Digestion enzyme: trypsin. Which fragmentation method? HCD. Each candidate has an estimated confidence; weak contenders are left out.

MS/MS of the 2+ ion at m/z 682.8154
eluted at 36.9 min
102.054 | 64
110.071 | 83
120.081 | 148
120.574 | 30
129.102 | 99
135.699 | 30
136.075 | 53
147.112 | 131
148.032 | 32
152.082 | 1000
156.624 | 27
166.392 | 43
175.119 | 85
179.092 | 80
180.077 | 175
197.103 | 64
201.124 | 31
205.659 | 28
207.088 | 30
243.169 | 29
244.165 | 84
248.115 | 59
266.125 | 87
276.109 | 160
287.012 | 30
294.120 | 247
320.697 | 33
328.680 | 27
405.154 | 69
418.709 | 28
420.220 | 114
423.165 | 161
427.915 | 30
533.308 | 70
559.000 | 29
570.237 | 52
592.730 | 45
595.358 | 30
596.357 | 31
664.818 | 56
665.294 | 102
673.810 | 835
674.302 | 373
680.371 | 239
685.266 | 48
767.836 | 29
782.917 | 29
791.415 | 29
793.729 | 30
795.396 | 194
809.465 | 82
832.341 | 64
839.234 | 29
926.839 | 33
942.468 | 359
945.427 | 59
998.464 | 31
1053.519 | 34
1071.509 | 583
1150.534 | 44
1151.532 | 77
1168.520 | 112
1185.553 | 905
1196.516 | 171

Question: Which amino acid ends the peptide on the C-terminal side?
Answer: Arginine (R)

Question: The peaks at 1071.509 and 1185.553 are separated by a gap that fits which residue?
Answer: The observed gap, 114.044, agrees with the residue mass of asparagine (N), 114.043.

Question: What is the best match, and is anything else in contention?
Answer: (ac)-HNEFDFISGTR (near certain, 99%)

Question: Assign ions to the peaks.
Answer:
m/z 152.082: a1
m/z 1185.553: y10
m/z 673.810: precursor-H2O++
m/z 1071.509: y9
m/z 674.302: precursor-NH3++
m/z 942.468: y8
m/z 294.120: b2
m/z 680.371: y6
m/z 795.396: y7
m/z 180.077: b1
m/z 423.165: b3
m/z 276.109: b2-H2O
m/z 120.081: immonium F
m/z 420.220: y4
m/z 1168.520: y10-NH3
m/z 266.125: a2
m/z 175.119: y1
m/z 110.071: immonium H
m/z 533.308: y5
m/z 405.154: b3-H2O
m/z 102.054: immonium E
m/z 570.237: b4
m/z 685.266: b5
m/z 201.124: int. IS

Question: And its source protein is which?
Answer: Bifunctional 3'-phosphoadenosine 5'-phosphosulfate synthase 2 (PAPSS2, O95340), residues 570 to 580.